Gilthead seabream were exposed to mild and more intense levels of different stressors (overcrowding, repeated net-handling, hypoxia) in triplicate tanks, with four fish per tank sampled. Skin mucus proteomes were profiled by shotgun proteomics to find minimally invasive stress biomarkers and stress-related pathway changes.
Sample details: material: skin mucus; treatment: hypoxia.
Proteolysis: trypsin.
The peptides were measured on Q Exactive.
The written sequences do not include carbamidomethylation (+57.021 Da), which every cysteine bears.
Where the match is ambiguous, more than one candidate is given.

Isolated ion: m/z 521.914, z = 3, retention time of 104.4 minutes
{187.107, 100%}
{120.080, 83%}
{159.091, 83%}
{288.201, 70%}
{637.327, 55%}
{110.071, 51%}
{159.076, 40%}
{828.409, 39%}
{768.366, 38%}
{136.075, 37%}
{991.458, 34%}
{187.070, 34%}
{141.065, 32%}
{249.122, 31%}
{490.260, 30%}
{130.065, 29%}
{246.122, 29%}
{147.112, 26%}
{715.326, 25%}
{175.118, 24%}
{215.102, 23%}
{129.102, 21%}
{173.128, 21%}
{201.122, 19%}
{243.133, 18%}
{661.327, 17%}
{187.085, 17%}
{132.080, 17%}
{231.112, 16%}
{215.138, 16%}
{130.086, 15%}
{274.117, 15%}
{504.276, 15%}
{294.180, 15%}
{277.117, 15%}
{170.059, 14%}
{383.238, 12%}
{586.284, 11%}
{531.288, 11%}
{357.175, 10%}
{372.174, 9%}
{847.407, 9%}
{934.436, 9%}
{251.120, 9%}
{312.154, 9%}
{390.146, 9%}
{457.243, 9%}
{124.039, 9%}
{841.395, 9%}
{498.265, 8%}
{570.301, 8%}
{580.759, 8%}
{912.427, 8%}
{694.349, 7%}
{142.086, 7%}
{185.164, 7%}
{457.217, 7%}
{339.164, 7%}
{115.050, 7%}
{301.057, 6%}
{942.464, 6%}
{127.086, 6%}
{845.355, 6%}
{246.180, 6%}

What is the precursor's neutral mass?
The calculation (m/z − 1.00728) × 3 returns 1562.720 Da.

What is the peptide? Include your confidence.
GELSWGSWYDHVK - 0.99

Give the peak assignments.
y1 (147.11); y2 (246.18); y3 (383.24); y4 (498.27); y5 (661.33); y6 (847.41); y7 (934.44); y8 (991.46); b2 (187.07); y1-H2O (129.10); y1-NH3 (130.09); y9-NH3^2 (580.76); a2 (159.08); H immonium (110.07); Y immonium (136.08); W immonium (159.09)
Probably co-isolated: DVIEEYFK [z=2] - b2 (215.10); y2 (294.18); y3 (457.24); y4 (586.28); y5 (715.33); y6 (828.41)